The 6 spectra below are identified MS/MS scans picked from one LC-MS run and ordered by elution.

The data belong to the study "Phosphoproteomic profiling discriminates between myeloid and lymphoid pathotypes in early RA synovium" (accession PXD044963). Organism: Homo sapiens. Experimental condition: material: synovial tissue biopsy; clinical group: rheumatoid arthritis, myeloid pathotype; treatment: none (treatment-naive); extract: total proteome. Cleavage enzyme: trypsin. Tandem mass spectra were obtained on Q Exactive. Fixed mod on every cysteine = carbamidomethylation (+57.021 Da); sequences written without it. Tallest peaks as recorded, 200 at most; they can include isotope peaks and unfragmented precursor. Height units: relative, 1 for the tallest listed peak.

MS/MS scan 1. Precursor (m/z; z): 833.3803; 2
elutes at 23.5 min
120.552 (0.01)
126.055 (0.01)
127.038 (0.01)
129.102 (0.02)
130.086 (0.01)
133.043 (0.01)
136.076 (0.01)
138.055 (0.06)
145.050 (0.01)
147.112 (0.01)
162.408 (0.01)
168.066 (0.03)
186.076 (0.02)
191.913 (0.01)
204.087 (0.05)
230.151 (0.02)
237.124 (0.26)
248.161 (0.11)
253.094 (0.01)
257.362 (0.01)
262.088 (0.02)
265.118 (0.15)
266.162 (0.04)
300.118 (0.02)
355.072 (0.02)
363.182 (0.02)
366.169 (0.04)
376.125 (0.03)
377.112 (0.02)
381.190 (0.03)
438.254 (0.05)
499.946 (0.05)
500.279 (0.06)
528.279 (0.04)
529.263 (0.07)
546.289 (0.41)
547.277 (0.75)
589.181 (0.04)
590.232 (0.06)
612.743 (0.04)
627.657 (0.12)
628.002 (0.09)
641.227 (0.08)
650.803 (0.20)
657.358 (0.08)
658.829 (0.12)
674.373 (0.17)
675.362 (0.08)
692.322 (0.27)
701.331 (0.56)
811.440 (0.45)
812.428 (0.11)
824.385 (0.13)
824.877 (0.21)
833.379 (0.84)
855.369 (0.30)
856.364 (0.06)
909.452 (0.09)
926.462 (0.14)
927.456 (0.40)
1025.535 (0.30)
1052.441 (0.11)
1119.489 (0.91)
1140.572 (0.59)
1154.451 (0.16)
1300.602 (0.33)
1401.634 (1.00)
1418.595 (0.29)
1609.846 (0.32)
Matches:
1. TYTCN(deam)VDHKPSNTK, 0.90
2. TYTCNVDHKPSN(deam)TK, 0.05
Localization is not certain.
Formula: C69H108N20O26S
Calculated mass: 1664.7464 Da
Share of listed intensity explained: 63%
Annotated peaks (first sequence):
129.102	y1-H2O
130.086	y1-NH3
133.043	Imm-C(cam)
136.076	Imm-Y
147.112	y1
230.151	y2-H2O
237.124	a2
248.161	y2
253.094	int DH
262.088	int TC
265.118	b2
266.162	int HK
366.169	b3
377.112	int TCN(deam)
381.190	int DHK
528.279	y5-H2O
529.263	y5-NH3
546.289	y5
641.227	b5
650.803	y11(2+)
657.358	y6-NH3
674.373	y6
692.322	y12-H2O(2+)
701.331	y12(2+)
811.440	y7
824.385	precursor-H2O(2+)
824.877	precursor-NH3(2+)
833.379	precursor(2+)
909.452	y8-NH3
926.462	y8
1025.535	y9
1140.572	y10
1300.602	y11
1401.634	y12
1418.595	b12

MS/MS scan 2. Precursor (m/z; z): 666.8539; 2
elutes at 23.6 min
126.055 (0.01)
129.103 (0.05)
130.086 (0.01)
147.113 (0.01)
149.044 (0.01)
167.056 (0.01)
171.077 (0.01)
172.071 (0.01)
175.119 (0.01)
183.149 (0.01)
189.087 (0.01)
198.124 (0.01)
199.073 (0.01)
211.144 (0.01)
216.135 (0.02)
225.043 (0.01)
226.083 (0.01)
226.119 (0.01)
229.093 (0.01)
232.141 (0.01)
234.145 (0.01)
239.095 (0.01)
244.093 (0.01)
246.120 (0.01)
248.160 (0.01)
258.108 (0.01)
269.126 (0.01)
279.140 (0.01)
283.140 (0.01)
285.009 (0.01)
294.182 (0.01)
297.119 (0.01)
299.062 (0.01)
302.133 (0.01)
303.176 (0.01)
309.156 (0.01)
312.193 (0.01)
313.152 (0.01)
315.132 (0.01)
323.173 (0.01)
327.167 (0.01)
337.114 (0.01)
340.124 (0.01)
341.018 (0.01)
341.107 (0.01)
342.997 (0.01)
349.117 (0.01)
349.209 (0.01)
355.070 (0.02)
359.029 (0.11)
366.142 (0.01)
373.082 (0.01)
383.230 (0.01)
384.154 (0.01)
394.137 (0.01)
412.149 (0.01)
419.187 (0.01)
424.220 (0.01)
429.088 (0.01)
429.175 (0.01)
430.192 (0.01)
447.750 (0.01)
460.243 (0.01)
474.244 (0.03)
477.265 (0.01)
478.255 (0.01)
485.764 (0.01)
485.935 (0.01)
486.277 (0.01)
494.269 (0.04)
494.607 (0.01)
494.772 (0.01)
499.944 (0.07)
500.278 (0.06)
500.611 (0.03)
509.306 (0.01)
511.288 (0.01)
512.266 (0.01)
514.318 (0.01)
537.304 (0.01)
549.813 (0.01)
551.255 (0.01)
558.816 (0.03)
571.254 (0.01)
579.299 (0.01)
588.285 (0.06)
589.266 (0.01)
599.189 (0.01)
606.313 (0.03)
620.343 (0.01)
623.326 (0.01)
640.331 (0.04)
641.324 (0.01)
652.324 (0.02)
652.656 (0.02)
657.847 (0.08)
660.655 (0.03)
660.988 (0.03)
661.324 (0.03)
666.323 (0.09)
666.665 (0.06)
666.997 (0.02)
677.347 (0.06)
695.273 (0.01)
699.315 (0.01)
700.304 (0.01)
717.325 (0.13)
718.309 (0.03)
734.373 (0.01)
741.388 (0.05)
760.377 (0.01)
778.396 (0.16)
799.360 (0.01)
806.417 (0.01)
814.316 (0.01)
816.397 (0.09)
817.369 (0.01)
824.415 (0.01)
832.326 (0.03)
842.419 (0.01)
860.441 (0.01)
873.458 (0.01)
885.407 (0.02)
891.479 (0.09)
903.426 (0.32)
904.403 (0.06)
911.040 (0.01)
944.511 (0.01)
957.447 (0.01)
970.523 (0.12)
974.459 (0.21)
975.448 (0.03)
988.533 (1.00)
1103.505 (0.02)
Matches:
1. ESKPLTAQQ(deam)TTK, 0.90
2. ESKPLTAQ(deam)QTTK, 0.10
Localization is not certain.
Formula: C56H97N15O22
Calculated mass: 1331.6933 Da
Share of listed intensity explained: 46%
Source protein: Fibronectin (FN1, P02751)
Annotated peaks (first sequence):
129.103	y1-H2O
130.086	y1-NH3
147.113	y1
183.149	int PL-CO
189.087	a2
198.124	int SK-H2O
199.073	b2-H2O
211.144	int PL
216.135	int SK
248.160	y2
258.108	int QQ(deam)
294.182	int PLT-H2O
312.193	int PLT
327.167	b3-H2O
349.209	y3
383.230	int PLTA
424.220	b4-H2O
430.192	int TAQQ(deam)
460.243	y4-H2O
478.255	y4
485.764	y9-H2O(2+)
511.288	int PLTAQ
537.304	b5-H2O
549.813	y10-H2O(2+)
558.816	y10(2+)
606.313	y5
640.331	int PLTAQQ(deam)
657.847	precursor-H2O(2+)
677.347	y6
778.396	y7
891.479	y8
970.523	y9-H2O
988.533	y9

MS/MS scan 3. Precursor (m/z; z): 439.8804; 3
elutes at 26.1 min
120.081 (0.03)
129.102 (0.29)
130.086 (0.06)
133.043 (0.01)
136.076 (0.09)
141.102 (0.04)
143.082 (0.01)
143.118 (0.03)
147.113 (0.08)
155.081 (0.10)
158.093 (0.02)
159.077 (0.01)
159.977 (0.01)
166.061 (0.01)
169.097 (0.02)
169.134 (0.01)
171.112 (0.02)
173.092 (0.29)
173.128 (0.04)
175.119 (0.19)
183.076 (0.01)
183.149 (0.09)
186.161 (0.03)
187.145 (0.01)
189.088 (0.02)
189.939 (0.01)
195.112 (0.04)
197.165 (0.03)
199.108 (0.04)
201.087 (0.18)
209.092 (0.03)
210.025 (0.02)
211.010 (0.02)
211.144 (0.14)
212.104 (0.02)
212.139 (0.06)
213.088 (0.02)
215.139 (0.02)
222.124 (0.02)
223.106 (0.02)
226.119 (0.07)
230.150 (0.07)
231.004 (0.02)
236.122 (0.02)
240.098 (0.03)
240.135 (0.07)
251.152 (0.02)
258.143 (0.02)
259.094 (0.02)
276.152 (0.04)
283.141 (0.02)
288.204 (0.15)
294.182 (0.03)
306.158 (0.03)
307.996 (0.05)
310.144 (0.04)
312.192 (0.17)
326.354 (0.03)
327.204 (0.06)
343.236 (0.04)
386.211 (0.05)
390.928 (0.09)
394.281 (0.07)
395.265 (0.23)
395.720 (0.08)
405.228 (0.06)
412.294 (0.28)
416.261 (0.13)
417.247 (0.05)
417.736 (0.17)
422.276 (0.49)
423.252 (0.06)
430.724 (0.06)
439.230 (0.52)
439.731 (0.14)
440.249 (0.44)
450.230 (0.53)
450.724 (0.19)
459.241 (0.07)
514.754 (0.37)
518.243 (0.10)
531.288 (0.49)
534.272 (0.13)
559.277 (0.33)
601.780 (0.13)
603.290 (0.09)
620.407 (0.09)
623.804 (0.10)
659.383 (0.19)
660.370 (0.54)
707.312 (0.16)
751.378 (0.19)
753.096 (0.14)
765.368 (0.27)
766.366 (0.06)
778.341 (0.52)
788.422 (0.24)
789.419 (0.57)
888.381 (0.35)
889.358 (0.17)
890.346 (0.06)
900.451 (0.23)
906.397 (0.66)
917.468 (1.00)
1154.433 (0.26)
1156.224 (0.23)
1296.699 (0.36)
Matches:
1. AEAEQ(deam)EKDQLR, 0.90
Formula: C53H88N16O23
Calculated mass: 1316.6208 Da
Share of listed intensity explained: 30%
Source protein: Optineurin (OPTN, Q96CV9)
Annotated peaks:
158.093	y1-NH3
173.092	a2
175.119	y1
183.076	b2-H2O
201.087	b2
288.204	y2
416.261	y3
450.230	y7-H2O(2+)
450.724	y7-NH3(2+)
459.241	y7(2+)
514.754	y8-H2O(2+)
531.288	y4
559.277	y9(2+)
623.804	y10(2+)
659.383	y5
788.422	y6
917.468	y7

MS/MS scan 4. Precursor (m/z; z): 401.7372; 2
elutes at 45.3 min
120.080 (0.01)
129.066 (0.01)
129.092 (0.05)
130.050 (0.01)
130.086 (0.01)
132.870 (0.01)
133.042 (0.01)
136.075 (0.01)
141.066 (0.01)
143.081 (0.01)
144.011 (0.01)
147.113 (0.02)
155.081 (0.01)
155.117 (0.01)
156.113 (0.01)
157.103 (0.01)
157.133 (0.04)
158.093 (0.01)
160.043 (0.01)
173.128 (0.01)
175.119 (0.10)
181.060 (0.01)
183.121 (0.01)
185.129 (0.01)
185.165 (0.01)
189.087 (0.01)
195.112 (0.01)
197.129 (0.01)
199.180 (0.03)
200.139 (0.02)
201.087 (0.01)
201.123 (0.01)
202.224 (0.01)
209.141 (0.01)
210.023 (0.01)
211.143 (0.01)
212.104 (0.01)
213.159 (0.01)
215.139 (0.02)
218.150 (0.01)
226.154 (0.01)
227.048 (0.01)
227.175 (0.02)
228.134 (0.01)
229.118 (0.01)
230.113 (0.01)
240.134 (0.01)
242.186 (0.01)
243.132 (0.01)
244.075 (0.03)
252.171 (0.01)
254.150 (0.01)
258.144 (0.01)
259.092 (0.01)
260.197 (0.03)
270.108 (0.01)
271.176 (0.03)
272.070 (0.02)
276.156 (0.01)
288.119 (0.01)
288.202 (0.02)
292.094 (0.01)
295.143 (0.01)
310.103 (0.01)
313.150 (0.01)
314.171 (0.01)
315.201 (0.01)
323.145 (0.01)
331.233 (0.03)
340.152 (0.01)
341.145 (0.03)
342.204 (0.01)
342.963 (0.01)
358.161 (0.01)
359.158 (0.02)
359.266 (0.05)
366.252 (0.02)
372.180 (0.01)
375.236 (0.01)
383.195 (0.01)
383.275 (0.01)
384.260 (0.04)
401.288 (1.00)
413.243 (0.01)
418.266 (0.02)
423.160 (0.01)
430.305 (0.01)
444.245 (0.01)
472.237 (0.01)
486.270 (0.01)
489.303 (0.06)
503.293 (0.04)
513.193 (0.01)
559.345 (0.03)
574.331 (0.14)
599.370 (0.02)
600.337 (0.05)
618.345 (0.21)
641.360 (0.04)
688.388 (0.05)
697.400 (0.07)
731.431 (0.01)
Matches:
1. ALQ(deam)ASALK, 0.99
Formula: C35H63N9O12
Calculated mass: 801.4596 Da
Share of listed intensity explained: 21%
Source protein: Fructose-bisphosphate aldolase A (ALDOA, P04075)
Annotated peaks:
130.086	y1-NH3
147.113	y1
157.133	a2
185.129	b2
201.123	y4-NH3(2+)
212.104	int ASA-H2O
230.113	int ASA
242.186	y2-H2O
260.197	y2
270.108	int Q(deam)AS-H2O
288.119	int Q(deam)AS
314.171	b3
331.233	y3
359.158	int Q(deam)ASA
418.266	y4
444.245	a5
472.237	b5
489.303	y5
600.337	y6-H2O
618.345	y6
731.431	y7

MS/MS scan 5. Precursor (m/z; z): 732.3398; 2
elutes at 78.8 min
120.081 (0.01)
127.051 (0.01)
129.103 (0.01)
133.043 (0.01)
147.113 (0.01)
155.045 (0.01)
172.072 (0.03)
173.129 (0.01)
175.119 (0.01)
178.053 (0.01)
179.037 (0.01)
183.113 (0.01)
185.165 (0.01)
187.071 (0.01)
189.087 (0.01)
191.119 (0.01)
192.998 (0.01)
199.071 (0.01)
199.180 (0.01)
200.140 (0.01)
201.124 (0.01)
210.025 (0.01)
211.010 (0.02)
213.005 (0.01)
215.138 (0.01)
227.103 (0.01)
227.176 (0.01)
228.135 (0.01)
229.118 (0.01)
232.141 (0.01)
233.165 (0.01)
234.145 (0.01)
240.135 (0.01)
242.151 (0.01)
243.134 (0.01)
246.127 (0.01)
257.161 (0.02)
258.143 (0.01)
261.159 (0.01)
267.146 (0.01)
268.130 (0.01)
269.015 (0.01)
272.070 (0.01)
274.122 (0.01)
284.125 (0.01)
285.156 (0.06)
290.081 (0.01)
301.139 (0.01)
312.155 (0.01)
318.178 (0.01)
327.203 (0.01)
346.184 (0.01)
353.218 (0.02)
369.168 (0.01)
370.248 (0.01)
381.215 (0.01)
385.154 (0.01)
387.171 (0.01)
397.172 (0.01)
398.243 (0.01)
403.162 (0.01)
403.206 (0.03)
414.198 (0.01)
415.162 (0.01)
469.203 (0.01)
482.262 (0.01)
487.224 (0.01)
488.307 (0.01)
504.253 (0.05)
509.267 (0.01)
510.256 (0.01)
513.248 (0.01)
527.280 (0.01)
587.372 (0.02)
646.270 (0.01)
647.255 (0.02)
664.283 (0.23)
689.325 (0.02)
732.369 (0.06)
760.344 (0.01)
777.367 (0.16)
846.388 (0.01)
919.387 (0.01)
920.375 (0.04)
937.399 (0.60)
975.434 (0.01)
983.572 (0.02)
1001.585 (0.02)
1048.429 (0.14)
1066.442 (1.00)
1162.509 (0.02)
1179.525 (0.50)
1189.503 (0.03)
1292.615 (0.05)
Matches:
1. GNLLQ(deam)CICTGNGR, 0.99
Formula: C57H98N20O21S2
Calculated mass: 1462.6657 Da
Share of listed intensity explained: 89%
Source protein: Fibronectin (FN1, P02751)
Annotated peaks:
133.043	Imm-C(cam)
155.045	b2-NH3
172.072	b2
175.119	y1
199.180	int LL-CO
200.140	int NL-CO
215.138	int LQ(deam)-CO
227.176	int LL
228.135	int NL
232.141	y2
243.134	int LQ(deam)
246.127	int CI-CO
257.161	a3
267.146	b3-H2O
268.130	b3-NH3
274.122	int CI
285.156	b3
290.081	int Q(deam)C
346.184	y3
370.248	a4
381.215	b4-NH3
398.243	b4
403.162	int LQ(deam)C
403.206	y4
469.203	y8(2+)
487.224	y5-NH3
504.253	y5
509.267	b5-H2O
510.256	b5-NH3
527.280	b5
646.270	y6-H2O
647.255	y6-NH3
664.283	y6
760.344	y7-NH3
777.367	y7
919.387	y8-H2O
920.375	y8-NH3
937.399	y8
1048.429	y9-H2O
1066.442	y9
1162.509	y10-NH3
1179.525	y10
1292.615	y11

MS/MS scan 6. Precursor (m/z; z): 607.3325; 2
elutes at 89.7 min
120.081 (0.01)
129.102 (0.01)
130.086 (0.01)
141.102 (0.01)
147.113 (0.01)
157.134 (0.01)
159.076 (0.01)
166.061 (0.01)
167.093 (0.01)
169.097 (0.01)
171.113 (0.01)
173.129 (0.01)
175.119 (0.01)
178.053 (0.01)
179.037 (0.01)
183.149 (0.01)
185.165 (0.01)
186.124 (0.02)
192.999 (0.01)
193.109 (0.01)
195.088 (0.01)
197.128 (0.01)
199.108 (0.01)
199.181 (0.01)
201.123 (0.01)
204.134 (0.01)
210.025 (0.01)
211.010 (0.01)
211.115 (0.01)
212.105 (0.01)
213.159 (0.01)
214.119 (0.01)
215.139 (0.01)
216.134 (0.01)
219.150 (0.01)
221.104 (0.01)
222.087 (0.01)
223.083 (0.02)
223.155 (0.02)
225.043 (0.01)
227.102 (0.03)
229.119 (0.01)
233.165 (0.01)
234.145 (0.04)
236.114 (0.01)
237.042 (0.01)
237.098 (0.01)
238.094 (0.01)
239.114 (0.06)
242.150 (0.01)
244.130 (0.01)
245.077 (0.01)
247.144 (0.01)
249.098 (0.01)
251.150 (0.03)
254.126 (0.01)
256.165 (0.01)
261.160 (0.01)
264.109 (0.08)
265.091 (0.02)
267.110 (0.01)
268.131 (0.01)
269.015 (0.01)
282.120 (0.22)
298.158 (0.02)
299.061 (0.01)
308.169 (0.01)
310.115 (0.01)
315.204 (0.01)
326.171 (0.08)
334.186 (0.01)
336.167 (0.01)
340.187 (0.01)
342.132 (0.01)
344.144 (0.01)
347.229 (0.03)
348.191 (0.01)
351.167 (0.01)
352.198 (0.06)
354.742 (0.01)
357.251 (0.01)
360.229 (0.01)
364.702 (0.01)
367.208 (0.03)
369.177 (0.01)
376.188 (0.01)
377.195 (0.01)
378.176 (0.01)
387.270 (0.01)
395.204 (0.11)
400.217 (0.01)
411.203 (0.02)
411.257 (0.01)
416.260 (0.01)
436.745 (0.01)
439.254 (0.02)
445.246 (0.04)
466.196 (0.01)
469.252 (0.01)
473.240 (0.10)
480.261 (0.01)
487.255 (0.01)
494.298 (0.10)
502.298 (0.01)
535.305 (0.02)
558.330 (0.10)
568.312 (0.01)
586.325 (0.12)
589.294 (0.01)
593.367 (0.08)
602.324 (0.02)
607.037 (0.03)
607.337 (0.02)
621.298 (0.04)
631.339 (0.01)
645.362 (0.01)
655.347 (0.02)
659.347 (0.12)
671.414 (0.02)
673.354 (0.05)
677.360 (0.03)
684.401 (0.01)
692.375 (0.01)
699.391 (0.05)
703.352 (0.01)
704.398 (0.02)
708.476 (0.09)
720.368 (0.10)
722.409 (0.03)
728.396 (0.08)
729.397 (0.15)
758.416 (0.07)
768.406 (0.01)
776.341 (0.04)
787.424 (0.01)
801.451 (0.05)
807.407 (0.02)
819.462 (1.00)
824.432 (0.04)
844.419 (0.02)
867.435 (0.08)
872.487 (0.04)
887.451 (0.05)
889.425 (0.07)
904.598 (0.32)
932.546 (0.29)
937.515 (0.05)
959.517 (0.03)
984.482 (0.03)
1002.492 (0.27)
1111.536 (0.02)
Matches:
1. (carb)-THLPEVFLSK, 0.90
Formula: C56H88N14O16
Calculated mass: 1212.6503 Da
Share of listed intensity explained: 54%
Source protein: Vitamin D-binding protein (GC, P02774)
Annotated peaks:
120.081	Imm-F
129.102	y1-H2O
130.086	y1-NH3
147.113	y1
173.129	int LS-CO
199.108	int PE-CO
201.123	int LS
216.134	y2-H2O
219.150	int VF-CO
223.155	int HL-CO
227.102	int PE
229.119	int EV
233.165	int FL-CO
234.145	y2
247.144	int VF
251.150	int HL
254.126	a2
261.160	int FL
264.109	b2-H2O
282.120	b2
326.171	int PEV
340.187	int LPE
347.229	y3
348.191	int FLS
360.229	int VFL
367.208	a3
376.188	int EVF
377.195	int EVF iso1
395.204	b3
439.254	int LPEV
473.240	int PEVF
494.298	y4
535.305	y9(2+)
586.325	int PEVFL
593.367	y5
607.337	precursor(2+)
621.298	b5
673.354	int PEVFLS
692.375	a6
704.398	y6-H2O
720.368	b6
722.409	y6
801.451	y7-H2O
819.462	y7
867.435	b7
932.546	y8